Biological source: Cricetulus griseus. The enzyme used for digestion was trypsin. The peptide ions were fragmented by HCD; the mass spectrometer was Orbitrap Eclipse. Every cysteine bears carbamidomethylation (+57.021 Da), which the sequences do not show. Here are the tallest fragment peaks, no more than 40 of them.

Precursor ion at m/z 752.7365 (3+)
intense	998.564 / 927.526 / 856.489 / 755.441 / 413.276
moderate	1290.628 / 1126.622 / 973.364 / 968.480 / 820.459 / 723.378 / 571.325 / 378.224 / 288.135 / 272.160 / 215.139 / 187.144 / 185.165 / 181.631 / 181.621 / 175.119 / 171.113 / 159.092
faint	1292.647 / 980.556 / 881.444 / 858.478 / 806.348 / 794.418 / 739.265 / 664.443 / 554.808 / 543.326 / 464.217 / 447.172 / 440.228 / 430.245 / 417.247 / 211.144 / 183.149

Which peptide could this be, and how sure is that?
GLTWLTEDTLQAATPLQIER - 99%

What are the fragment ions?
159.092 imm W | 171.113 b2 | 175.119 y1 | 183.149 int. PL-28 | 187.144 int. LT-28 | 211.144 int. PL | 215.139 int. LT | 272.160 b3 | 288.135 int. TW | 378.224 y6^2 | 417.247 y3 | 440.228 b4-18 | 447.172 int. TEDT | 543.326 a5 | 554.808 y10-18^2 | 571.325 b5 | 755.441 y6 | 856.489 y7 | 927.526 y8 | 980.556 y9-18 | 998.564 y9 | 1126.622 y10

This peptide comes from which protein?
1-phosphatidylinositol 4,5-bisphosphate phosphodiesterase gamma (Plcg1, A0A9J7K9A8), residues 136 to 155; number of other genes with the same peptide: 1.